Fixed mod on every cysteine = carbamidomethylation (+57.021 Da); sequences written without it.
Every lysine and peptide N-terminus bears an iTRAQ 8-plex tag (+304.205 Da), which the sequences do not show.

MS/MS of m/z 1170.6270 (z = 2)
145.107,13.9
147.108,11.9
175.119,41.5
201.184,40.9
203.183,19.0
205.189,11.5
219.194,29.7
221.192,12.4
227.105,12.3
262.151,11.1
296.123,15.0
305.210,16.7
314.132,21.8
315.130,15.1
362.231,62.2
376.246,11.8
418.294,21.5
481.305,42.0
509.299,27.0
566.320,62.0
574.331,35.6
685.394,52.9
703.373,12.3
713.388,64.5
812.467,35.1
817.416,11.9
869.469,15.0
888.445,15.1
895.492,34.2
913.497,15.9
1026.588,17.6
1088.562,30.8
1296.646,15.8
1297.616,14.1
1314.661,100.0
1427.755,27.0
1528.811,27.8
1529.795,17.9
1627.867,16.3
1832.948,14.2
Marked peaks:
y1	175.12
y2	262.15
PES-18 internal	296.12
cleaved tag	305.21
PES internal	314.13
ANE internal	315.13
b1	362.23
a2	481.31
b2	509.30
b3	566.32
y5	574.33
a4	685.39
y6	703.37
b4	713.39
b5	812.47
y7	817.42
y8	888.45
b6-18	895.49
b6	913.50
b7	1026.59
y10	1088.56
y12-18	1296.65
y12-17	1297.62
y12	1314.66
y13	1427.76
y14	1528.81
y15	1627.87
Peptide candidates:
1) GFGFVTLPESIANEALQSR	0.99
PTMs: only the fixed ones
Formula: C98[13C]7H166N27[15N]O32
Intensity explained: 78%
Bonds covered: 14 of 18
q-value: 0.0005
From protein: RRM domain-containing protein (PHATRDRAFT_49481, B7GAR3)
Species: Phaeodactylum tricornutum
Residues the ladder does not order: P8-E9, S10-I11, A15-Q17

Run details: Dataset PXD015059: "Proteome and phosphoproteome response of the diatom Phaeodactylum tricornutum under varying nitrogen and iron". Source organism: Phaeodactylum tricornutum. Sample conditions: material: cells. Proteolysis was carried out with trypsin. Spectrometer: LTQ Orbitrap Velos.